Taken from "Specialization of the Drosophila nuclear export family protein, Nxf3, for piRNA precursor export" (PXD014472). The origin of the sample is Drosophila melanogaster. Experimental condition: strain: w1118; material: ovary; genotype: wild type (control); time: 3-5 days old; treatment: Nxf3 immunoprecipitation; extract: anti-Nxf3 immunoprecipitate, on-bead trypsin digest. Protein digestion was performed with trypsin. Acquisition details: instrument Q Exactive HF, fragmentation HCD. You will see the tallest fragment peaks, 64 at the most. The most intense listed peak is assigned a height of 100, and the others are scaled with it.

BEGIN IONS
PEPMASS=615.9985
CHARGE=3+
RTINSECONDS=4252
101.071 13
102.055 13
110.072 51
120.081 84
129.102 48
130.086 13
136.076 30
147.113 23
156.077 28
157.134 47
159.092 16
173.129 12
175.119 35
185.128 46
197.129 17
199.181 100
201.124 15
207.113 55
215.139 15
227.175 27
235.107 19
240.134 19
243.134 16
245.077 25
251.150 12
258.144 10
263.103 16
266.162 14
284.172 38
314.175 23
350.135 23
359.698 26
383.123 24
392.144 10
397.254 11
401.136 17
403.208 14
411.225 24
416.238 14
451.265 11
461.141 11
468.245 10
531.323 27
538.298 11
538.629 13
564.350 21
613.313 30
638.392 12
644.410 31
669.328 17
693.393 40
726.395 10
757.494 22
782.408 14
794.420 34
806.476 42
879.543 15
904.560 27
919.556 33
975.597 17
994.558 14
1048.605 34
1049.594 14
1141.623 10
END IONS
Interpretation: LLSFDEFDLQQILHK [very strong]
Modified residues: none
Bonds covered: 8 of 14
Measured neutral mass: 1844.974 Da
Identified fragments: 101.07 -> imm. Q | 102.06 -> imm. E | 110.07 -> imm. H | 120.08 -> imm. F | 129.10 -> y1-H2O | 130.09 -> y1-NH3 | 147.11 -> y1 | 199.18 -> a2 | 227.18 -> b2 | 266.16 -> y2-H2O | 284.17 -> y2 | 350.14 -> int SFD | 392.14 -> int FDE | 397.25 -> y3 | 638.39 -> y5 | 879.54 -> y7 | 994.56 -> y8 | 1141.62 -> y9